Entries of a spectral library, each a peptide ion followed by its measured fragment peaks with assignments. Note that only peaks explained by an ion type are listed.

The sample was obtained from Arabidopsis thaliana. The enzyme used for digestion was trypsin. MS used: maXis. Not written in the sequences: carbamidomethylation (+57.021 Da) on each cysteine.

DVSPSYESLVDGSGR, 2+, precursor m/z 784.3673
215.101	17 b2
302.135	15 b3
376.197	12 y4
477.201	23 internal-PSYE
491.221	51 y5
590.288	38 y6
633.802	100 y12++
677.319	58 y13++
703.367	13 y7
778.324	9 b7
790.404	74 y8
901.448	10 y9-H2O
919.448	78 y9
1082.508	33 y10
1169.546	38 y11
1266.596	65 y12
1353.630	24 y13
Confidence: near certain, 99%